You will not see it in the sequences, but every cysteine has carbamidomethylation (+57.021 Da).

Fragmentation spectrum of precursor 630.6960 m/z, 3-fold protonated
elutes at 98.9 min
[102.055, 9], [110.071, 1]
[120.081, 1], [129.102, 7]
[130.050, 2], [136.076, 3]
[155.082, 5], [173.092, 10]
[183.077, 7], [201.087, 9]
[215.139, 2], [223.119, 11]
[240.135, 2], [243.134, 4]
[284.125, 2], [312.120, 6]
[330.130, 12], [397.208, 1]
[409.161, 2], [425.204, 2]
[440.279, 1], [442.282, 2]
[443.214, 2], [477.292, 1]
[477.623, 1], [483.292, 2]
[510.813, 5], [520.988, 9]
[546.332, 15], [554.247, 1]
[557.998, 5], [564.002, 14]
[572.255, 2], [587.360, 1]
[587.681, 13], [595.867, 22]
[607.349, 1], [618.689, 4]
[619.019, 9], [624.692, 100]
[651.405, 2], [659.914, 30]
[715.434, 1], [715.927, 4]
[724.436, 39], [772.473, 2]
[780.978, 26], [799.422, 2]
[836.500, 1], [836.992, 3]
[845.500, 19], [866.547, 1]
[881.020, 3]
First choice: EAELEKVAHQLQALRR-[Amidated] - 99%
Error: +3.5 ppm
Explained intensity: 86%
Bonds covered: 9 of 15
From protein: Chromogranin-A (CHGA, P10645)
Position in protein: 441-456
Protein's organism: Homo sapiens
Observed mass: 1889.066 Da
Residues the ladder does not order: Q10-R16
Assigned peaks: 102.055 is a_1+, 110.071 is imm. H, 173.092 is a_2+, 183.077 is b_2-H2O+, 201.087 is b_2+, 215.139 is internal EL-CO, 243.134 is internal EL, 312.120 is b_3-H2O+, 330.130 is b_3+, 425.204 is b_4-H2O+, 442.282 is y_7++, 443.214 is b_4+, 510.813 is y_8++, 520.988 is y_13+++, 546.332 is y_9++, 554.247 is b_5-H2O+, 564.002 is y_14+++, 572.255 is b_5+, 587.681 is y_15+++, 595.867 is y_10++, 624.692 is prec-H2O+++, 651.405 is y_11-NH3++, 659.914 is y_11++, 715.434 is y_12-H2O++, 715.927 is y_12-NH3++, 724.436 is y_12++, 780.978 is y_13++, 799.422 is b_7+, 836.500 is y_14-H2O++, 836.992 is y_14-NH3++, 845.500 is y_14++, 881.020 is y_15++

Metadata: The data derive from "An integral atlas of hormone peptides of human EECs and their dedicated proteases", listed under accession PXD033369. The sample material stems from Homo sapiens. Conditions of this sample: genotype: wild type. No protease was added before measurement. MS instrument: Orbitrap Exploris 480.